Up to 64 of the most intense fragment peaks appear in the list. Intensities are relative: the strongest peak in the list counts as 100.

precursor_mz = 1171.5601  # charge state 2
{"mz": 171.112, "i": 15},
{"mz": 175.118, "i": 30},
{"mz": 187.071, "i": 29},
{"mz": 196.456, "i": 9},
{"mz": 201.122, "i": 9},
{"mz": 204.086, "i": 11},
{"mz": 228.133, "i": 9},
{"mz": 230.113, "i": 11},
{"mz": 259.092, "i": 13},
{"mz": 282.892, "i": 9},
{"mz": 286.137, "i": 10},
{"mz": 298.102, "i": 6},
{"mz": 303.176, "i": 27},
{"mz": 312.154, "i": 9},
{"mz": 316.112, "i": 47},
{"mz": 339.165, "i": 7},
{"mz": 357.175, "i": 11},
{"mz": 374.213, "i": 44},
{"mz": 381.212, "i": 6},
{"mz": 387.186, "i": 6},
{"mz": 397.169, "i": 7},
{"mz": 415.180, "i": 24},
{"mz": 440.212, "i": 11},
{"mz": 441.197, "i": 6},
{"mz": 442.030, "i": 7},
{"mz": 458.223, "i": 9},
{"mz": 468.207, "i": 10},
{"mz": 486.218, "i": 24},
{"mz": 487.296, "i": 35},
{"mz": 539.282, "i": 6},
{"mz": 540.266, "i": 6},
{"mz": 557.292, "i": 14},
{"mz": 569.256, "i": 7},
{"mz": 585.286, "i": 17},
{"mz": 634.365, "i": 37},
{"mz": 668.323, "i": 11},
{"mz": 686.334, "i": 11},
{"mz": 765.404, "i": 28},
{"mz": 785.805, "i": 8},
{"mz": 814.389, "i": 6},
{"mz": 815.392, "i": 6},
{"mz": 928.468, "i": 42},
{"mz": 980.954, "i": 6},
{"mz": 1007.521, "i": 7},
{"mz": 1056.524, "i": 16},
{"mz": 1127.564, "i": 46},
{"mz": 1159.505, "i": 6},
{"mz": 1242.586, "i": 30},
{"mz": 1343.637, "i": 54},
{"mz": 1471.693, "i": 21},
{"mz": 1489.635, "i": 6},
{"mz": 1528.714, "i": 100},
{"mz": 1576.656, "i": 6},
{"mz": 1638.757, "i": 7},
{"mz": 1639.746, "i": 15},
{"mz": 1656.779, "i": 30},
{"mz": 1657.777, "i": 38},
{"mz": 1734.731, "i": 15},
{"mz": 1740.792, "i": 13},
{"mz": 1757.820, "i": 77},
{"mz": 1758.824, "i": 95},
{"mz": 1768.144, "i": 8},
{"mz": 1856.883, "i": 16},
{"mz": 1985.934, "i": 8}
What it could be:
* AVGEEVTQGQTDAQYMFLAQR | 0.99
Mods: none | Precursor error: +2.0 ppm | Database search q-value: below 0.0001 | Source protein: Spectrin beta chain (SPTBN2, A0A671YL46) | Location: 1126-1146 | Protein's organism: Sparus aurata | Observed mass: 2341.106 Da | Stretches of unproven order: A1-V2
Peaks accounted for:
{"mz": 171.112, "i": 15} "b2",
{"mz": 175.118, "i": 30} "y1",
{"mz": 187.071, "i": 29} "internal GE",
{"mz": 196.456, "i": 9} "n/a",
{"mz": 201.122, "i": 9} "internal VT",
{"mz": 204.086, "i": 11} "n/a",
{"mz": 228.133, "i": 9} "b3",
{"mz": 230.113, "i": 11} "internal TQ",
{"mz": 259.092, "i": 13} "internal EE",
{"mz": 282.892, "i": 9} "n/a",
{"mz": 286.137, "i": 10} "internal VGE",
{"mz": 298.102, "i": 6} "internal GEE-H2O",
{"mz": 303.176, "i": 27} "y2",
{"mz": 312.154, "i": 9} "n/a",
{"mz": 316.112, "i": 47} "internal GEE",
{"mz": 339.165, "i": 7} "b4-H2O",
{"mz": 357.175, "i": 11} "b4",
{"mz": 374.213, "i": 44} "y3",
{"mz": 381.212, "i": 6} "n/a",
{"mz": 387.186, "i": 6} "n/a",
{"mz": 397.169, "i": 7} "n/a",
{"mz": 415.180, "i": 24} "internal VGEE",
{"mz": 440.212, "i": 11} "n/a",
{"mz": 441.197, "i": 6} "n/a",
{"mz": 442.030, "i": 7} "n/a",
{"mz": 458.223, "i": 9} "a5",
{"mz": 468.207, "i": 10} "b5-H2O",
{"mz": 486.218, "i": 24} "b5",
{"mz": 487.296, "i": 35} "y4",
{"mz": 539.282, "i": 6} "n/a",
{"mz": 540.266, "i": 6} "n/a",
{"mz": 557.292, "i": 14} "a6",
{"mz": 569.256, "i": 7} "n/a",
{"mz": 585.286, "i": 17} "b6",
{"mz": 634.365, "i": 37} "y5",
{"mz": 668.323, "i": 11} "b7-H2O",
{"mz": 686.334, "i": 11} "b7",
{"mz": 765.404, "i": 28} "y6",
{"mz": 785.805, "i": 8} "n/a",
{"mz": 814.389, "i": 6} "b8",
{"mz": 815.392, "i": 6} "n/a",
{"mz": 928.468, "i": 42} "y7",
{"mz": 980.954, "i": 6} "n/a",
{"mz": 1007.521, "i": 7} "n/a",
{"mz": 1056.524, "i": 16} "y8",
{"mz": 1127.564, "i": 46} "y9",
{"mz": 1159.505, "i": 6} "n/a",
{"mz": 1242.586, "i": 30} "y10",
{"mz": 1343.637, "i": 54} "y11",
{"mz": 1471.693, "i": 21} "y12",
{"mz": 1489.635, "i": 6} "n/a",
{"mz": 1528.714, "i": 100} "y13",
{"mz": 1576.656, "i": 6} "n/a",
{"mz": 1638.757, "i": 7} "y14-H2O",
{"mz": 1639.746, "i": 15} "y14-NH3",
{"mz": 1656.779, "i": 30} "y14",
{"mz": 1657.777, "i": 38} "y14 iso1",
{"mz": 1734.731, "i": 15} "n/a",
{"mz": 1740.792, "i": 13} "y15-NH3",
{"mz": 1757.820, "i": 77} "y15",
{"mz": 1758.824, "i": 95} "y15 iso1",
{"mz": 1768.144, "i": 8} "n/a",
{"mz": 1856.883, "i": 16} "y16",
{"mz": 1985.934, "i": 8} "y17"

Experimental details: Organism(s): Sparus aurata. Recorded for this sample: material: skin mucus; treatment: hypoxia. enzyme=trypsin. Mass spectrometer used: Q Exactive.